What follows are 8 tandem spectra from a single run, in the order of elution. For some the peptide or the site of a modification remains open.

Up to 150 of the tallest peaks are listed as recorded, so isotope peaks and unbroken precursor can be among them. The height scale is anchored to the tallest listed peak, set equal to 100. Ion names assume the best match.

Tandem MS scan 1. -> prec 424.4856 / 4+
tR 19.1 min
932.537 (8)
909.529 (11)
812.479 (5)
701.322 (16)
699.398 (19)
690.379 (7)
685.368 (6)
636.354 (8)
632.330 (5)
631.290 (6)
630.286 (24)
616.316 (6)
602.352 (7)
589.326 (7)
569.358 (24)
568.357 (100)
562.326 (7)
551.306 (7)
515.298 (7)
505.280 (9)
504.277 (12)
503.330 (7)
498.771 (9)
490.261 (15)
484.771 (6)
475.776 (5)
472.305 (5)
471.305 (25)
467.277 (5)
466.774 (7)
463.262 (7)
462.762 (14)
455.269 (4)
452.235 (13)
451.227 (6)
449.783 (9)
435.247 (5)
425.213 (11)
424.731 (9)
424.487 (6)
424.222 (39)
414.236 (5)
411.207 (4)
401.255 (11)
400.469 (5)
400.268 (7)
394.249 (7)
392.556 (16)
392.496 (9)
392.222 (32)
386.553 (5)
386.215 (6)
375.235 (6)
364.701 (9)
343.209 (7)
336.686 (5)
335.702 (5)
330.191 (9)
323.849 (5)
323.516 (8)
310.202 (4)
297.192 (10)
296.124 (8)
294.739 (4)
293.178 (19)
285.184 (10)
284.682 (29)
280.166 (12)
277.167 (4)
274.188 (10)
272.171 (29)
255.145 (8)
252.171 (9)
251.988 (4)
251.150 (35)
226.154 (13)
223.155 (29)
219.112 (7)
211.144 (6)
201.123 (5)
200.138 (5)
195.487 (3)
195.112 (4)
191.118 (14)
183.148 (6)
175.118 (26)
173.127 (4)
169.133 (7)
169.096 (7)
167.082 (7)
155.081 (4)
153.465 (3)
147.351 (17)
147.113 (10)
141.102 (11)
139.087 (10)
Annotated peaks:
* 568.357 = y5
* 284.682 = y5^2
* 272.171 = y2
* 175.118 = y1
* 471.305 = y4
* 569.358 = y5 iso1
* 699.398 = y6
* 490.261 = b9-NH3^2
* 909.529 = y8
* 297.192 = int PAK
* 285.184 = y5^2 iso1
* 449.783 = b9-H3PO4^2
* 498.771 = b9^2
* 255.145 = y2-NH3
* 602.352 = y11-H3PO4^2
* 400.268 = y3
* 394.249 = b4
* 515.298 = b10-H3PO4^2
* 424.487 = p^4
* 472.305 = y4 iso1
* 812.479 = y7
* 455.269 = y8^2
* 195.112 = b2
* 310.202 = b6^2
Potential peptides:
  PPAKPKS(ph)PLMPAKPR (confidence 99%)
Formula: C74H128N21O20PS
Calculated mass: 1693.9103 Da
Termini: one end was not made by the enzyme

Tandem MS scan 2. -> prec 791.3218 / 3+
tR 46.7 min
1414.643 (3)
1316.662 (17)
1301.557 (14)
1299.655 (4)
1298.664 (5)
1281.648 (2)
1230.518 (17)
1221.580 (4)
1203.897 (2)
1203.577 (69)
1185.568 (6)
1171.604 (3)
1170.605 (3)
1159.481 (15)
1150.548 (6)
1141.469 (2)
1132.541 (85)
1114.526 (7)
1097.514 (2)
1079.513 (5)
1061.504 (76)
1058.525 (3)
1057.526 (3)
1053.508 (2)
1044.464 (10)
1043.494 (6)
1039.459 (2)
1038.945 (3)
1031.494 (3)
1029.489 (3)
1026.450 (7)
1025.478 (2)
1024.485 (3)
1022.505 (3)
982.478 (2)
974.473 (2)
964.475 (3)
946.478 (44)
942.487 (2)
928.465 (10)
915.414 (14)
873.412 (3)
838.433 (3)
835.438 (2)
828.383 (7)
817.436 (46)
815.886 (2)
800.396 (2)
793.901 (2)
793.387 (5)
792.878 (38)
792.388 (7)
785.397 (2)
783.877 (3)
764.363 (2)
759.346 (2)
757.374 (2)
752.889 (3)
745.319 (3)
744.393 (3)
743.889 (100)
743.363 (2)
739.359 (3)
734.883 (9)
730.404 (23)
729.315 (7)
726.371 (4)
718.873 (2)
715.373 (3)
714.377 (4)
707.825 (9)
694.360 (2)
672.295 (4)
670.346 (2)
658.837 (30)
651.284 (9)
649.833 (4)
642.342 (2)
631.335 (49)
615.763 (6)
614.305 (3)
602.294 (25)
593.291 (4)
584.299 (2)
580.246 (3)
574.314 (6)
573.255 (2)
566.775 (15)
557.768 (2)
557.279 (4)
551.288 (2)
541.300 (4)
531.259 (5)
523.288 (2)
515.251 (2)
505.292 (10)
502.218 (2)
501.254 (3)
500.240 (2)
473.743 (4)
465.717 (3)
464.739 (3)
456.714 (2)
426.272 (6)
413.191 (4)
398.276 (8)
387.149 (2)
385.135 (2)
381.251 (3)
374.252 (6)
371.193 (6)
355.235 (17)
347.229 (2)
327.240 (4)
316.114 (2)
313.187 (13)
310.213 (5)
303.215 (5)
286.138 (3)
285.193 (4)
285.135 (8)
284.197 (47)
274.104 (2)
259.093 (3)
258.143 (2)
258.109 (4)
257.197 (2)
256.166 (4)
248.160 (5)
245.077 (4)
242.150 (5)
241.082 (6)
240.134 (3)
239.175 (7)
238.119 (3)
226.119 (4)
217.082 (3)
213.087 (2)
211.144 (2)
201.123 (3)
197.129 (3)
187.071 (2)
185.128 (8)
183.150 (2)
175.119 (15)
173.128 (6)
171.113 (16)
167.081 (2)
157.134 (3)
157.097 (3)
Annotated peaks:
* 1230.518 = b11
* 175.119 = y1
* 915.414 = y7-H3PO4
* 1044.464 = y8-H3PO4
* 615.763 = b11^2
* 413.191 = b8-H2O^2
Potential peptides:
  APC(cam)RAGTEEEEEEEEQS(ph)RR (confidence 35%)

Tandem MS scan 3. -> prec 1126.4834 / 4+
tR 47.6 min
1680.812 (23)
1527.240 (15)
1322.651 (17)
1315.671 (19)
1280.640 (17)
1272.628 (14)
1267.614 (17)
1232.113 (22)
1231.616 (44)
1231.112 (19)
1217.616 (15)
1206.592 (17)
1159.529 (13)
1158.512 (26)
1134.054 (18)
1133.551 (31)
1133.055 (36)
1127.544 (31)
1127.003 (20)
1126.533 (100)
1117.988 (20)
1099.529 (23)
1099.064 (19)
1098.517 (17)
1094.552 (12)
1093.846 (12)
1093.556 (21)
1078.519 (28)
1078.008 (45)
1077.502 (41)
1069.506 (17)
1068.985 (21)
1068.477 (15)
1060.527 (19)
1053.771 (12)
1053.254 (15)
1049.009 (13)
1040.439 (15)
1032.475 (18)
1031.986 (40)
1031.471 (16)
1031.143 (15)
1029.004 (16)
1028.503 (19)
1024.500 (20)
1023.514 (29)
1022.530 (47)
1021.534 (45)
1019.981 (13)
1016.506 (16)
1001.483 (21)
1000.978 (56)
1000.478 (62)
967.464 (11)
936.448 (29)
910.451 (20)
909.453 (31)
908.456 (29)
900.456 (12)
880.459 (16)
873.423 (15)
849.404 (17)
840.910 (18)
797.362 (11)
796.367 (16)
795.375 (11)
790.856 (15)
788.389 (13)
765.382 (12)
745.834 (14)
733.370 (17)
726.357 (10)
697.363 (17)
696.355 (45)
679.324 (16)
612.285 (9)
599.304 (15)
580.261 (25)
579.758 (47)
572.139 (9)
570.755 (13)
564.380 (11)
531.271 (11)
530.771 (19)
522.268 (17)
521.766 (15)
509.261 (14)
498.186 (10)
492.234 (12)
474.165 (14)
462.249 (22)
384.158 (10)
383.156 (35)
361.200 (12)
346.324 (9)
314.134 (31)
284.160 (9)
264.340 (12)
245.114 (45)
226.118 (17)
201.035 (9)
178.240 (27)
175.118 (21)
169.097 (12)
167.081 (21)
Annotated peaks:
* 1000.478 = b19^2
* 1000.978 = b19^2 iso1
* 579.758 = y9^2
* 696.355 = y5
* 1231.616 = b24-H3PO4^2 iso1
* 1133.055 = b22-H3PO4^2
* 1133.551 = b22-H3PO4^2 iso1
* 1158.512 = y9
* 580.261 = y9^2 iso1
* 462.249 = y3
* 1232.113 = b24-H3PO4^2 iso2
* 1001.483 = b19^2 iso2
* 175.118 = y1
* 530.771 = y9-H3PO4^2
* 1231.112 = b24-H3PO4^2
* 1060.527 = y9-H3PO4
* 1134.054 = b22-H3PO4^2 iso2
* 849.404 = b9
* 697.363 = y5 iso1
* 1280.640 = b25-H3PO4^2
* 679.324 = b7
* 790.856 = y13-H3PO4^2
* 599.304 = y4
* 1049.009 = b20^2
* 570.755 = y9-H2O^2
* 169.097 = b2-NH3
* 765.382 = y6-H3PO4
* 361.200 = y2
* 531.271 = y9-H3PO4^2 iso1
Potential peptides:
  KGPGSHDAVQPRPSAEQQEPVS(ph)PVVS(ph)PQQS(ph)PPTS(ph)PHTWR (confidence 85%)
Formula: C181H284N56O71P4
Calculated mass: 4501.9284 Da

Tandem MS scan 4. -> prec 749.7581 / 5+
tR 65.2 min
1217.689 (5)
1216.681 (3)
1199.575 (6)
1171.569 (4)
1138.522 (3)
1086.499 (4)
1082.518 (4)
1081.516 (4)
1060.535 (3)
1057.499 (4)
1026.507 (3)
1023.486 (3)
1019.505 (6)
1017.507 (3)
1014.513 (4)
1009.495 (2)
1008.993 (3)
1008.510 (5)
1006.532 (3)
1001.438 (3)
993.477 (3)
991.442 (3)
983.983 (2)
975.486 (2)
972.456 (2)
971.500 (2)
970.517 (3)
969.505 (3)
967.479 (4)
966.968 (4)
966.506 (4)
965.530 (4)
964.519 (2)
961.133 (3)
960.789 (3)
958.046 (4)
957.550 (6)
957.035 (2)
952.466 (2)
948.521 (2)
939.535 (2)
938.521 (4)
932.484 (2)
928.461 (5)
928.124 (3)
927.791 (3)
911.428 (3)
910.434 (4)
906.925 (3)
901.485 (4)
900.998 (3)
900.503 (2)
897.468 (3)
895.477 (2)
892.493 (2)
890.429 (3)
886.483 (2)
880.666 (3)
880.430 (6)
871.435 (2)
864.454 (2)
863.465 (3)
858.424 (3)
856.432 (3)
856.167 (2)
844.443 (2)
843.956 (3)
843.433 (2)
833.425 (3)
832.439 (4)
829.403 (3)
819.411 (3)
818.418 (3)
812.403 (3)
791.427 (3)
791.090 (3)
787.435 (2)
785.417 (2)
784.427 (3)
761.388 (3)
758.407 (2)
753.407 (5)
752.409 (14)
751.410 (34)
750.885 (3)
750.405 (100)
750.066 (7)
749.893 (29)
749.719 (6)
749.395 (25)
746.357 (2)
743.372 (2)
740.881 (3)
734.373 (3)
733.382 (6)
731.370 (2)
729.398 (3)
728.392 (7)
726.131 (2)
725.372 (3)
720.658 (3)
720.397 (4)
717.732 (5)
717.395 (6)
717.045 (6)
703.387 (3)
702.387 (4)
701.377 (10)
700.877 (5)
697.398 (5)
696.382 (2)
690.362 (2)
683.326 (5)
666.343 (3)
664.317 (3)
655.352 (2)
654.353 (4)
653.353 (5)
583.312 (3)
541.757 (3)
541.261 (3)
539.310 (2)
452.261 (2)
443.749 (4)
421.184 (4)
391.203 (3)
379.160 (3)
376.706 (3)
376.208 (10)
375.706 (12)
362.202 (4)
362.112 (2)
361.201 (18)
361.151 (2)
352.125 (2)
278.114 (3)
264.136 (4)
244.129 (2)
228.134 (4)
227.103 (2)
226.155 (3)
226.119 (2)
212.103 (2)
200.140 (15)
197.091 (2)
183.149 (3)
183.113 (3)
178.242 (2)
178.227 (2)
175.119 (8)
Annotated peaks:
* 361.201 = y2
* 200.140 = a2
* 701.377 = y12-H3PO4^2 iso1
* 175.119 = y1
* 700.877 = y12-H3PO4^2
* 362.202 = y2 iso1
* 228.134 = b2
* 832.439 = y7
* 1014.513 = y17-H3PO4^2
* 1057.499 = b18-H2O^2
* 969.505 = y8
* 970.517 = y8 iso1
* 761.388 = y6
* 666.343 = y11^2
* 391.203 = b3
* 952.466 = y8-NH3
* 690.362 = y5
* 743.372 = y6-H2O
* 864.454 = y15-H3PO4^2
Potential peptides:
  NLYNTMKPSNLDNLHYNVNS(ph)PKHHAATLDWR via the M+1 peak (confidence 50%)
  NLYNTMKPSNLDNLHY(ph)NVNSPKHHAATLDWR via the M+1 peak (confidence 10%)
  NLYNTMKPS(ph)NLDNLHYNVNSPKHHAATLDWR via the M+1 peak (confidence 10%)
  NLYNT(ph)MKPSNLDNLHYNVNSPKHHAATLDWR via the M+1 peak (confidence 5%)

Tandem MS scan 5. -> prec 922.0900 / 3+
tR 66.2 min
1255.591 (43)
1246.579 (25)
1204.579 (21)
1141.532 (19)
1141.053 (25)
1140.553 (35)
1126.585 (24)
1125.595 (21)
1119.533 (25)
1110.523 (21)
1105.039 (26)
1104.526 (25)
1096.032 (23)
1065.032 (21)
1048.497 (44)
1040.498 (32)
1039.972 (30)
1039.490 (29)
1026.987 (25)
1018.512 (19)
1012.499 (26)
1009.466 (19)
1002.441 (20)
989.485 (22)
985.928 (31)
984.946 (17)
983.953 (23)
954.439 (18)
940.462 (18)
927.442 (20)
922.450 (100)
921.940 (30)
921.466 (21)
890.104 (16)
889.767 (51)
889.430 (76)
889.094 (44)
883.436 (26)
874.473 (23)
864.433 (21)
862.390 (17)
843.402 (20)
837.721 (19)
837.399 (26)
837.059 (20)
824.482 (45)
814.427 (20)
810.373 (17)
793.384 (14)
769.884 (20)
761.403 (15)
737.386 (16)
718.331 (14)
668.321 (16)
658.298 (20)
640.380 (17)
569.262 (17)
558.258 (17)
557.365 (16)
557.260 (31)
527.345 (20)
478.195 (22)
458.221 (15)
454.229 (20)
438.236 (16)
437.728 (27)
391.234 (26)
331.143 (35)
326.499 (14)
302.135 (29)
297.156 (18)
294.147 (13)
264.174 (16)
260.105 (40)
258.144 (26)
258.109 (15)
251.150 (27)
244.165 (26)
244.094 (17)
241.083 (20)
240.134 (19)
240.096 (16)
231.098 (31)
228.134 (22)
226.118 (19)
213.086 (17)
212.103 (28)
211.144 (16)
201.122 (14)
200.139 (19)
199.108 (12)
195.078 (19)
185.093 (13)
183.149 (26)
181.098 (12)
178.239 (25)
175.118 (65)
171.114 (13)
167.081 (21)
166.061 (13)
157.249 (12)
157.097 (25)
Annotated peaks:
* 889.430 = p-H3PO4^3 iso1
* 175.118 = y1
* 889.767 = p-H3PO4^3 iso2
* 889.094 = p-H3PO4^3
* 302.135 = int TEA
* 437.728 = y7^2
* 258.144 = b3
* 157.097 = b2
* 1104.526 = y18-H3PO4^2
* 1246.579 = y10
* 983.953 = y16-H3PO4^2
* 989.485 = y8
* 1204.579 = y20-H3PO4^2
* 527.345 = y4
* 658.298 = y11-H3PO4^2
* 240.134 = b3-H2O
* 264.174 = y4^2
* 890.104 = p-H3PO4^3 iso3
* 458.221 = b5
Potential peptides:
  GVTEAIQNFSFRS(ph)QEDMSEPVRR via the M+1 peak (confidence 75%)
  GVTEAIQNFS(ph)FRSQEDMSEPVRR via the M+1 peak (confidence 10%)

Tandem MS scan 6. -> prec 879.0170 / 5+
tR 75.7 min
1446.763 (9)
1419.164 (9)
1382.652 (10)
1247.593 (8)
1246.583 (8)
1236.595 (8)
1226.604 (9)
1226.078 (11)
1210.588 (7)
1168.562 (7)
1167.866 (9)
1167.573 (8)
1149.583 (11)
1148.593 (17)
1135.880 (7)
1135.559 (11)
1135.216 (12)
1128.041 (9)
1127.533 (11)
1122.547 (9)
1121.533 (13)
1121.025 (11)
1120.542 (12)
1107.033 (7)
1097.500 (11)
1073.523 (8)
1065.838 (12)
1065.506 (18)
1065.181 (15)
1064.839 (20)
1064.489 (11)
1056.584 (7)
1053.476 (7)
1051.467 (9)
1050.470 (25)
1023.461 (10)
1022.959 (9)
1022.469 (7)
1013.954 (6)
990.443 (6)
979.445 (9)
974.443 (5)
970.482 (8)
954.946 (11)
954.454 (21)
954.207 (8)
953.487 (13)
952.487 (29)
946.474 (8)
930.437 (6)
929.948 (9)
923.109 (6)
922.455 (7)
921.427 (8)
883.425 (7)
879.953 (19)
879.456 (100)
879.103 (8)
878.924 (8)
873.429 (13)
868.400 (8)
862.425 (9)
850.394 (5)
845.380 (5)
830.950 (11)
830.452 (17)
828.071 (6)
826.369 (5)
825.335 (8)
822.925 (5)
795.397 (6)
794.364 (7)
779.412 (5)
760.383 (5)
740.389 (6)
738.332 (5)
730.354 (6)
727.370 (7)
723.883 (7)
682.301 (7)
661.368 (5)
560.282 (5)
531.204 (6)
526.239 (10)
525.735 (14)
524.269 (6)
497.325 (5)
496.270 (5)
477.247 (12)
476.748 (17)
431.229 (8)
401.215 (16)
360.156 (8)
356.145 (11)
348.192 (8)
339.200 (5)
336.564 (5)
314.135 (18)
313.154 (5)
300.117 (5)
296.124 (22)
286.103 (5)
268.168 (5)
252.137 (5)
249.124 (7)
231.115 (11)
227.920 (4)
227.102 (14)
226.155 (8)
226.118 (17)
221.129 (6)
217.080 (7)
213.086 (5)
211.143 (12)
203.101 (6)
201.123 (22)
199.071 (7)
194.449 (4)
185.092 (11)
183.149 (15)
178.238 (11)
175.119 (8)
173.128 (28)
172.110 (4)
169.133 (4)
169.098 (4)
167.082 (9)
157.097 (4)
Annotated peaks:
* 952.487 = y9-H3PO4
* 173.128 = a2
* 1050.470 = y9
* 201.123 = b2
* 296.124 = int EPS-H2O
* 1064.839 = y27^3
* 314.135 = int EPS
* 1148.593 = y11-H3PO4
* 476.748 = y9-H3PO4^2
* 401.215 = y3
* 1065.181 = y27^3 iso1
* 525.735 = y9^2
* 953.487 = y9-H3PO4 iso1
* 477.247 = y9-H3PO4^2 iso1
* 356.145 = int PEE
* 526.239 = y9^2 iso1
* 1382.652 = b24^2
* 1419.164 = y24^2
* 1051.467 = y9 iso1
* 1246.583 = y11
* 431.229 = b4-H2O
* 175.119 = y1
* 1247.593 = y11 iso1
* 825.335 = y7
* 348.192 = b3
* 727.370 = y7-H3PO4
* 524.269 = int PSEPL
* 313.154 = int PQS
* 560.282 = b5-H2O
* 738.332 = y6
Potential peptides:
  SLFTEPSEPLPEEPKLEGMAFHHC(cam)HKDPVPQSGLS(ph)PER via the M+1 peak (confidence 75%)
  SLFTEPSEPLPEEPKLEGMAFHHC(cam)HKDPVPQS(ph)GLSPER via the M+1 peak (confidence 10%)

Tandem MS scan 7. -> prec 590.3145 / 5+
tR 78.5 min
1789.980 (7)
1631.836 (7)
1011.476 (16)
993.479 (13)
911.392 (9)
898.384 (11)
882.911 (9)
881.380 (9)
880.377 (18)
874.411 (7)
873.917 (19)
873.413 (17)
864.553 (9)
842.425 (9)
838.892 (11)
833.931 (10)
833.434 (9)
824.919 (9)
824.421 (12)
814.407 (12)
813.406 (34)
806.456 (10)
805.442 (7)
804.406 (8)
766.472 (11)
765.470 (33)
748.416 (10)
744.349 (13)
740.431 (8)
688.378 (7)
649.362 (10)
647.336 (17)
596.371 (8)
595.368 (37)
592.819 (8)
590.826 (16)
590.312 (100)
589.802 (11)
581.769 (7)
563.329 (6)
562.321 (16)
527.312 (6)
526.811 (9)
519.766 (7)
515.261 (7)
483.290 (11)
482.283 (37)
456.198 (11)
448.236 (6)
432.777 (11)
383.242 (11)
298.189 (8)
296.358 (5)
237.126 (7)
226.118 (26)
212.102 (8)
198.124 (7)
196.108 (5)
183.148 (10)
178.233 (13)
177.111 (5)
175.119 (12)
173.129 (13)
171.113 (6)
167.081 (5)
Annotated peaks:
* 482.283 = y4
* 595.368 = y5
* 765.470 = y7
* 175.119 = y1
* 766.472 = y7 iso1
* 483.290 = y4 iso1
* 383.242 = y7^2
* 432.777 = y8^2
* 838.892 = b14-H2O^2
* 649.362 = b11-H3PO4^2
* 864.553 = y8
* 882.911 = b15-NH3^2
* 842.425 = b15-H3PO4^2
* 526.811 = y10^2
* 596.371 = y5 iso1
* 298.189 = y5^2
* 592.819 = b10-H3PO4^2
* 804.406 = b13^2
* 237.126 = a2
* 515.261 = b4
* 527.312 = y10^2 iso1
Potential peptides:
  TYLHPIRHPS(ph)LPDSSLSTVGILGLHR via the M+1 peak (confidence 85%)
Formula: C129H209N38O39P
Calculated mass: 2945.5277 Da

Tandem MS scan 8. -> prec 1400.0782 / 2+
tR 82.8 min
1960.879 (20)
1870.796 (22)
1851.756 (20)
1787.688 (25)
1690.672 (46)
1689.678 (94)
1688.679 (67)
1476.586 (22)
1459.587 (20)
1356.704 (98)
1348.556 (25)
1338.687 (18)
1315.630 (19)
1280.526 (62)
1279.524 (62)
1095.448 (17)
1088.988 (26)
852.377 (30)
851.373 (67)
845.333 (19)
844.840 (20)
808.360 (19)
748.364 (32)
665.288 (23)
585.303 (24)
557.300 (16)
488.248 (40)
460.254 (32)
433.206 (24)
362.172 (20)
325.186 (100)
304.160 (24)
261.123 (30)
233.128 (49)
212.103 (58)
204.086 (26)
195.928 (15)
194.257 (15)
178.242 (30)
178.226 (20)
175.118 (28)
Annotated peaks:
* 325.186 = int PNL
* 1689.678 = y14-H3PO4 iso1
* 851.373 = y6
* 1688.679 = y14-H3PO4
* 1280.526 = y10 iso1
* 1279.524 = y10
* 1690.672 = y14-H3PO4 iso2
* 488.248 = int YPNL
* 748.364 = int PYPNLY
* 852.377 = y6 iso1
* 175.118 = y1
* 1348.556 = y11-H3PO4
* 433.206 = y3
* 585.303 = int PYPNL
* 304.160 = y2
* 665.288 = y5
* 1476.586 = y12-H3PO4
* 1851.756 = y15-H3PO4
* 844.840 = y14-H3PO4^2
* 362.172 = b3
* 1095.448 = y8
Potential peptides:
  YTPYPNLYPDQS(ph)PSEDWTMEER via the M+1 peak (confidence 95%)
Formula: C121H169N28O45PS
Calculated mass: 2797.1255 Da

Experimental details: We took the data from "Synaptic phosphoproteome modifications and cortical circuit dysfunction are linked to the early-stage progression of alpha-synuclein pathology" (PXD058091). This one is from Mus musculus. Recorded for this sample: strain: C57; material: sensorimotor cortex homogenate; treatment: alpha-synuclein preformed fibrils; time: 3 months post-injection; extract: phosphopeptide enrichment (PolyMAC). The proteins were cleaved with trypsin. Acquisition: HCD on Orbitrap Fusion Lumos.